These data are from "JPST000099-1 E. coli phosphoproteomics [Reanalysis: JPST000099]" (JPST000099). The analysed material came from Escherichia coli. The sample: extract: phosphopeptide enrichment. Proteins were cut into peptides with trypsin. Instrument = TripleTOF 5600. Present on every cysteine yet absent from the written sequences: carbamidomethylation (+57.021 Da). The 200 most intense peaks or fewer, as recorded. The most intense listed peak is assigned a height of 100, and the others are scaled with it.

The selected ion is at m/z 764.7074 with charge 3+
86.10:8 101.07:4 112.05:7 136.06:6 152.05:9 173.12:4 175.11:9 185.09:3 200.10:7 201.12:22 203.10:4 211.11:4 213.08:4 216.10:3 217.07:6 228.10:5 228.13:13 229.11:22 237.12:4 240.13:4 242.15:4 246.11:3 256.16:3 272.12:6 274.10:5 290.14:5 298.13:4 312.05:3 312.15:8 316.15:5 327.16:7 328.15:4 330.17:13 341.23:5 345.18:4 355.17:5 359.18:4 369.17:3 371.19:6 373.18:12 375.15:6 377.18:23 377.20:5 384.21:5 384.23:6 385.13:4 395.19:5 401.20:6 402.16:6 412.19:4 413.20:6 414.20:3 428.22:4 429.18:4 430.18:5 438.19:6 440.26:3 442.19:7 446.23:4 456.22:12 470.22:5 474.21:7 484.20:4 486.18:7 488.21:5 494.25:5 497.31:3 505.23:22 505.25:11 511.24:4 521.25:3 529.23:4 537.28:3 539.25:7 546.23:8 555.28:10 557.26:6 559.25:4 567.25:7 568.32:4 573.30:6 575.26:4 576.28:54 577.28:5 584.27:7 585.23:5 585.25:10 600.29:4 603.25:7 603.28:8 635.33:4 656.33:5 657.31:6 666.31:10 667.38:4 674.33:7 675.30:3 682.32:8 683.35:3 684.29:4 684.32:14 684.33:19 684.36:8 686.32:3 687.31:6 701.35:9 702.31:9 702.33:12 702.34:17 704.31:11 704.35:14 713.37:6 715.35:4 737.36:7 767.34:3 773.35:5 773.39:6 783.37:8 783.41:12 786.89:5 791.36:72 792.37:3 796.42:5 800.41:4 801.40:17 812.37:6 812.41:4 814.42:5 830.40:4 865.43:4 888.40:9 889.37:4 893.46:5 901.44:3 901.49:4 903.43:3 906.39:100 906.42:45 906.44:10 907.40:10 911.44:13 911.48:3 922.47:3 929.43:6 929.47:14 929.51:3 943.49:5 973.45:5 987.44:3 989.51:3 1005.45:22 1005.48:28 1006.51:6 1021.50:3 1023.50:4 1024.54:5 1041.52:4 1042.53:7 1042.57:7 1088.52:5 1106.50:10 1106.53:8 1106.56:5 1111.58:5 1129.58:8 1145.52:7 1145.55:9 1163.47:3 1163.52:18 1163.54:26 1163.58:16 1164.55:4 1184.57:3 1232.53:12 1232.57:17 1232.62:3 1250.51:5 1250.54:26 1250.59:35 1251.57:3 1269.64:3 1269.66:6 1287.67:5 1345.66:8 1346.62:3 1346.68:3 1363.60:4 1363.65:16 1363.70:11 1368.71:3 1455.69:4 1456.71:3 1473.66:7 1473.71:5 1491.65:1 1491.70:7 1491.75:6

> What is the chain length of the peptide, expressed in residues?
22 residues.

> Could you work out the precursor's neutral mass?
A neutral mass of 2291.100 Da follows from (m/z − 1.00728) × 3.

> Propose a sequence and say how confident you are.
VETTDGVVQLSGTVDSQAQSDR
Chance of being right: 99%

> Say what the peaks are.
immonium L/I at 86.10, immonium Q at 101.07, internal TT-18 at 185.09, internal QA at 200.10, a2 at 201.12, internal TT at 203.10, b2-18 at 211.11, internal SQ at 216.10, internal SGT-18 at 228.10, internal VQ at 228.13, b2 at 229.11, internal QL at 242.15, internal SGT at 246.11, internal GVV at 256.16, internal DGV at 272.12, internal TDG at 274.10, y2 at 290.14, b3-18 at 312.15, internal TVD at 316.15, b3 at 330.17, internal SGTV at 345.18, internal TTDG at 375.15, y3 at 377.18, internal DSQA at 402.16, b4-18 at 413.20, b4-18 iso1 at 414.20, y4-17 at 488.21, y4 at 505.23, b5 at 546.23, y5-17 at 559.25, y5 at 576.28, b6-18 at 585.25, b6 at 603.25, a7 at 674.33, y13(2+) at 682.32, b7-18 at 684.32, y6-18 at 686.32, y6-17 at 687.31, b7 at 702.33, y14-18(2+) at 737.36, y7-18 at 773.35, y15-18(2+) at 786.89, y7 at 791.36, b8 at 801.40, y17-17(2+) at 865.43, y8-17 at 889.37, y8 at 906.39, b9-18 at 911.44, b9 at 929.47, y19-17(2+) at 973.45, y9-18 at 987.44, y9 at 1005.45, y20-18(2+) at 1023.50, b10-18 at 1024.54, b10 at 1042.53, y10-18 at 1088.52, y10 at 1106.50, b11-18 at 1111.58, b11 at 1129.58, y11-18 at 1145.52, y11 at 1163.52, y12-18 at 1232.57, y12 at 1250.54, b13-18 at 1269.64, y13-18 at 1345.66, y13-17 at 1346.62, y13 at 1363.65, b14-18 at 1368.71, y14-18 at 1473.66, y14 at 1491.70

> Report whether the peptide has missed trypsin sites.
The peptide contains none.

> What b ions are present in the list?
b2, b3, b5, b6, b7, b8, b9, b10 and b11.

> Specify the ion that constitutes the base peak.
For m/z 906.39, the assignment is y8: the last 8 residues (DSQAQSDR), charge 1+.